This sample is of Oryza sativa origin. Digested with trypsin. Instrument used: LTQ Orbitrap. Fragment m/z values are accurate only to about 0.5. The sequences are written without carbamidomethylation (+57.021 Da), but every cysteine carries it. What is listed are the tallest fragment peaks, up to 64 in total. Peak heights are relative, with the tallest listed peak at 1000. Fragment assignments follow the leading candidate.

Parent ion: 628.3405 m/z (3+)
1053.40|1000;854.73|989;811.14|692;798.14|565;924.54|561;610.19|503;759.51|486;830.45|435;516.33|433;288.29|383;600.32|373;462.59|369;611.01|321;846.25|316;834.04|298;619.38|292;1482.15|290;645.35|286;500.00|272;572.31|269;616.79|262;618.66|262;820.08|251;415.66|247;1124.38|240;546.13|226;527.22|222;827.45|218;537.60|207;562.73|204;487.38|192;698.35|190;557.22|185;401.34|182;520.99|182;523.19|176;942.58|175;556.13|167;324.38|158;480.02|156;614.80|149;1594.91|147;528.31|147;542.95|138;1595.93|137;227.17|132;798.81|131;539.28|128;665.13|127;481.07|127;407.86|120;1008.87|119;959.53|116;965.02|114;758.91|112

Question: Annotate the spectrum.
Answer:
mz,ion
227.17,b(2)
288.29,y(2)
401.34,y(3)
415.66,y(7)(2+)
462.59,b(9)(2+)
516.33,y(4)
527.22,b(10)(2+)
562.73,b(11)(2+)
572.31,y(10)(2+)
645.35,y(5)
759.51,y(6)
798.14,b(15)(2+)
820.08,y(15)-H2O(2+)
830.45,y(7)
846.25,b(16)-H2O(2+)
854.73,b(16)(2+)
924.54,b(9)
959.53,y(8)
1053.40,b(10)

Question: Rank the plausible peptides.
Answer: {"ILLDVADALEANEDLIR": "very strong"}

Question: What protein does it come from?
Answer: Delta-1-pyrroline-5-carboxylate synthase 1 (P5CS1, O04226), residues 320 to 336; the same sequence is also encoded elsewhere (other genes: 2).